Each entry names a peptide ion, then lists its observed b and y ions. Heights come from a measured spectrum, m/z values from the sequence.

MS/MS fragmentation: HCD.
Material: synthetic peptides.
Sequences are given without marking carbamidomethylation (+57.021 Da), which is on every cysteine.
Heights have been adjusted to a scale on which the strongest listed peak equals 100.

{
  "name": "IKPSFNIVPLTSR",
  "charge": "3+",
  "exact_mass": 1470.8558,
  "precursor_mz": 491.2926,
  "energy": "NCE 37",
  "ms2": {"175.119": [11, "y1+"], "242.186": [2, "b2+"], "262.151": [2, "y2+"], "287.171": [8, "y5++"], "363.199": [11, "y3+"], "476.283": [10, "y4+"], "573.340": [100, "b5+"], "672.404": [7, "y6+"], "687.382": [13, "b6+"], "800.466": [5, "b7+"], "1133.631": [1, "y10+"]}
}

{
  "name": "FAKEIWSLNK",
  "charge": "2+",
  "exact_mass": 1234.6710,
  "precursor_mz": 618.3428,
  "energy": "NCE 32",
  "ms2": {"147.113": [28, "y1+"], "219.113": [19, "b2+"], "261.156": [60, "y2+"], "347.208": [13, "b3+"], "374.240": [20, "y3+"], "461.272": [49, "y4+"], "476.250": [51, "b4+"], "509.290": [99, "y8++"], "544.809": [37, "y9++"], "589.334": [25, "b5+"], "647.351": [76, "y5+"], "760.435": [65, "y6+"], "775.414": [12, "b6+"], "862.446": [13, "b7+"], "889.478": [100, "y7+"], "975.530": [10, "b8+"], "1017.573": [50, "y8+"], "1088.610": [15, "y9+"], "1089.573": [7, "b9+"]}
}

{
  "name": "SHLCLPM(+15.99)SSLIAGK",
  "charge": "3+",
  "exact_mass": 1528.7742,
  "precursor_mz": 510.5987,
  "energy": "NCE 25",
  "ms2": {"147.113": [3, "y1+"], "204.134": [8, "y2+"], "225.098": [11, "b2+"], "249.610": [2, "b4++"], "275.171": [16, "y3+"], "306.152": [5, "b5++"], "338.182": [6, "b3+"], "354.679": [38, "b6++"], "388.255": [14, "y4+"], "428.196": [20, "b7++"], "460.250": [100, "y9++"], "471.712": [3, "b8++"], "498.213": [38, "b4+"], "501.340": [16, "y5+"], "516.792": [3, "y10++"], "588.372": [17, "y6+"], "611.297": [84, "b5+"], "675.404": [60, "y7+"], "708.350": [2, "b6+"], "822.439": [15, "y8+"], "855.385": [3, "b7+"], "919.492": [16, "y9+"], "1029.449": [3, "b9+"], "1142.533": [2, "b10+"]}
}

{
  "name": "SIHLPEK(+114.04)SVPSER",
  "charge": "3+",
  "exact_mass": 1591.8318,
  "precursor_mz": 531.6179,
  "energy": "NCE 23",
  "ms2": {"175.119": [2, "y1+"], "201.123": [2, "b2+"], "244.627": [14, "y4++"], "294.161": [2, "y5++"], "338.182": [6, "b3+"], "391.194": [2, "y3+"], "451.266": [10, "b4+"], "458.746": [4, "y7++"], "460.253": [15, "b7++"], "488.246": [100, "y4+"], "503.769": [8, "b8++"], "553.304": [40, "b9++"], "571.794": [7, "y9++"], "587.315": [7, "y5+"], "628.336": [4, "y10++"], "674.347": [15, "y6+"], "677.362": [6, "b6+"], "696.865": [6, "y11++"], "919.500": [3, "b7+"], "1006.532": [1, "b8+"], "1105.600": [3, "b9+"]}
}

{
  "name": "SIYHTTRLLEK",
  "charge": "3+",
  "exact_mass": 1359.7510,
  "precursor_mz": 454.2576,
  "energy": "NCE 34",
  "ms2": {"147.113": [34, "y1+"], "201.123": [30, "b2+"], "276.155": [12, "y2+"], "380.240": [4, "y6++"], "389.239": [5, "y3+"], "430.225": [12, "b7++"], "430.764": [24, "y7++"], "486.767": [8, "b8++"], "499.293": [100, "y8++"], "501.246": [2, "b4+"], "502.324": [4, "y4+"], "543.309": [2, "b9++"], "580.825": [69, "y9++"], "607.830": [3, "b10++"], "637.367": [3, "y10++"], "658.425": [3, "y5+"], "759.472": [20, "y6+"], "860.520": [79, "y7+"], "997.579": [4, "y8+"]}
}

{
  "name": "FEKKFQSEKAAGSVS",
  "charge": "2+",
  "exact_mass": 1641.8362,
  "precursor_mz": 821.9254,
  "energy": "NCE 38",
  "ms2": {"205.118": [59, "y2+"], "277.118": [100, "b2+"], "405.213": [26, "b3+"], "533.308": [62, "b4+"], "612.325": [59, "b10++"], "619.341": [56, "y7+"], "680.377": [93, "b5+"], "719.870": [19, "b13++"], "748.384": [65, "y8+"], "808.435": [51, "b6+"], "835.416": [36, "y9+"], "1024.510": [38, "b8+"], "1110.543": [39, "y11+"], "1152.605": [20, "b9+"], "1223.642": [23, "b10+"], "1238.638": [18, "y12+"]}
}

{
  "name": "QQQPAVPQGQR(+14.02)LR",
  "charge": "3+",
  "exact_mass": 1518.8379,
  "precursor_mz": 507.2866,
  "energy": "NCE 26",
  "ms2": {"257.124": [7, "b2+"], "385.183": [3, "b3+"], "434.759": [26, "y7++"], "484.293": [5, "y8++"], "519.812": [7, "y9++"], "568.338": [100, "y10++"], "632.368": [27, "y11++"], "696.397": [1, "y12++"]}
}